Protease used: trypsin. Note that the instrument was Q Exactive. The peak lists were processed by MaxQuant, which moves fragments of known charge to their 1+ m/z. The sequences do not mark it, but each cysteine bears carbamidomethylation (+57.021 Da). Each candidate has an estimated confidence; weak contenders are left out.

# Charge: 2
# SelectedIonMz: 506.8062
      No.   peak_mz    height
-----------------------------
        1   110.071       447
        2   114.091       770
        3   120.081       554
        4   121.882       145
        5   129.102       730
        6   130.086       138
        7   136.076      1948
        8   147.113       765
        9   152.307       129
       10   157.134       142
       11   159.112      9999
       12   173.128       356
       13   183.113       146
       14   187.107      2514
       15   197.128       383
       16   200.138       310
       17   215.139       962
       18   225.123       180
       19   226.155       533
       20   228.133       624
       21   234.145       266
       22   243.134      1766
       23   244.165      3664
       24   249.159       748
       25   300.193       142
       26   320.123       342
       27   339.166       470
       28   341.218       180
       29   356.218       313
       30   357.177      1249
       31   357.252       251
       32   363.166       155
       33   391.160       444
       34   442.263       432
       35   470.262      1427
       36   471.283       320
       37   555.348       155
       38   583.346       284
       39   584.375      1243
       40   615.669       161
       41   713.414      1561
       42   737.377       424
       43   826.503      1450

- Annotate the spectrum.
  129.102 = y1-H2O, 130.086 = y1-NH3, 147.113 = y1, 159.112 = a2, 187.107 = b2, 200.138 = internal-LN-CO, 215.139 = internal-IE-CO, 225.123 = internal-IE-H2O, 226.155 = y2-H2O, 228.133 = internal-LN, 243.134 = internal-IE, 244.165 = y2, 300.193 = b3, 339.166 = internal-ELN-H2O, 341.218 = internal-LNI, 356.218 = internal-IEL, 357.177 = internal-ELN, 357.252 = y3, 470.262 = internal-IELN, 584.375 = y5, 713.414 = y6, 826.503 = y7

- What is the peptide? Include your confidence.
  * SVIELNIPK | 99%

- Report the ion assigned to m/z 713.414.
  Identity of m/z 713.414: y6 - the last 6 residues (ELNIPK), charge 1+.